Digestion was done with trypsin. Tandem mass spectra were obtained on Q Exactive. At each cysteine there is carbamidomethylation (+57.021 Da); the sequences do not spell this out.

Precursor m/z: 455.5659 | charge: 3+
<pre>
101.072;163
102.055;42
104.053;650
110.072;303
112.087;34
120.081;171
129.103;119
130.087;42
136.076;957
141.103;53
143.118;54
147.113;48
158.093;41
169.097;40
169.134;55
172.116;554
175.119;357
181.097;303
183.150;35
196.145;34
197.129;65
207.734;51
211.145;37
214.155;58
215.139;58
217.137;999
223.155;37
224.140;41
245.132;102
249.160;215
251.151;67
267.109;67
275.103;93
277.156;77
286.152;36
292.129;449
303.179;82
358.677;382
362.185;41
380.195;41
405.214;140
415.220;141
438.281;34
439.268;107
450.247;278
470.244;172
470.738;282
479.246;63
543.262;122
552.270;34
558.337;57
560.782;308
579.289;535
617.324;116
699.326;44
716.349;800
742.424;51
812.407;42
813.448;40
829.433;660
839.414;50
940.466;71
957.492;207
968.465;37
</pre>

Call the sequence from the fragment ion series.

For precursor m/z 455.5659 and charge 3+: neutral mass 1363.676 Da.

The y ions, taken from the C-terminus, build up from water plus a proton (19.018):
y1 175.119: +156.101 = R
y2 303.179: +128.060 = Q
y3 450.247: +147.068 = F
y4 579.289: +129.042 = E
y5 716.349: +137.060 = H
y6 829.433: +113.084 = L/I
y7 957.492: +128.059 = Q
Taking the last y ion from MH+ leaves 407.19 = a gap, not read here

So far the sequence reads [407.19 Da]QLHEFQR, with masses in place of the unread parts. Mass does not tell L from I, so L stands for either.

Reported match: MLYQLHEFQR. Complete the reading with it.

407.19: MLY, 407.188 by calculation
Peptide mass: 1363.671 Da (calculated).

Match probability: 0.99
Peaks accounted for: 217.14 (a2), 136.08 (imm(Y)), 716.35 (y5), 829.43 (y6), 104.05 (imm(M)), 579.29 (y4), 292.13 (int YQ), 358.68 (y5²⁺), 175.12 (y1), 560.78 (y8²⁺), 110.07 (imm(H)), 470.74 (y7-NH3²⁺), 450.25 (y3), 249.16 (int LY-CO), 957.49 (y7), 470.24 (y7-H2O²⁺), 120.08 (imm(F)), 101.07 (imm(Q)), 415.22 (y6²⁺), 405.21 (int LYQ), 617.32 (y9²⁺), 245.13 (b2), 303.18 (y2), 277.16 (int LY), 940.47 (y7-NH3), 251.15 (int LH), 267.11 (int HE), 479.25 (y7²⁺), 699.33 (y5-NH3), 812.41 (y6-NH3), 102.06 (imm(E)), 362.19 (int LHE-H2O), 380.20 (int LHE), 158.09 (y1-NH3), 223.16 (int LH-CO), 286.15 (y2-NH3), 552.27 (y8-NH3²⁺), 112.09 (imm(R-NH3))